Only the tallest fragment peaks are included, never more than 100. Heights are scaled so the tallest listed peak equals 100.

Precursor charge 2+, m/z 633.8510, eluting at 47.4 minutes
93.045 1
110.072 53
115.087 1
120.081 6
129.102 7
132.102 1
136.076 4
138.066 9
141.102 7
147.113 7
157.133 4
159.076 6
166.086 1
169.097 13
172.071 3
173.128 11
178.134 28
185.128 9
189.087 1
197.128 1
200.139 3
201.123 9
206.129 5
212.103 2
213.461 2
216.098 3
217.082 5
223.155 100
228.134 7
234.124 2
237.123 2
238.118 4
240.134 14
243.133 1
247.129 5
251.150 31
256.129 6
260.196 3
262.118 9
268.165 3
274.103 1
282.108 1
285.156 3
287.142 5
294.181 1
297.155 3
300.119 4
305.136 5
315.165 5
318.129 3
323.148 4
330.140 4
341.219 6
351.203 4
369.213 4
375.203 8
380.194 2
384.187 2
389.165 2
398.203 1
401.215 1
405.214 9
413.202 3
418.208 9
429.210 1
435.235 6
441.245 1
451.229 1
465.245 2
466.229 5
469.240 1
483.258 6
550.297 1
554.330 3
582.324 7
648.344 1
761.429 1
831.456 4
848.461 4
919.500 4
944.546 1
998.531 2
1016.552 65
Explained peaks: 110.072 imm. H, 136.076 imm. Y, 141.102 int PA-28, 159.076 int AS, 169.097 int PA, 173.128 int SI-28, 197.128 int VP, 200.139 int IN-28, 201.123 int SI, 223.155 a2, 228.134 int IN, 238.118 int PAS-18, 251.150 b2, 256.129 int PAS, 297.155 int SIN-18, 315.165 int SIN, 369.213 int IPAS, 418.208 y3-17, 435.235 y3, 483.258 int PASIN, 582.324 int PASINV, 648.344 y5, 761.429 y6, 848.461 y7, 919.500 y8, 1016.552 y9
Sequences that fit:
* HIPASINVPYR	confident, 99%
PTMs: none | Formula: C58H91N17O15 | Error: -0.5 ppm | Intensity explained: 62% | Cleavages seen: 6 of 10 | Neutral mass: 1265.687 Da | Termini: one end was not made by the enzyme | Residues the ladder does not order: H1-I2, N7-V8, P9-R11

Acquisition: Sample species: Saccharomyces cerevisiae. Experimental condition: medium: YPD. Digestion was done with trypsin. The instrument in this experiment was Q Exactive HF.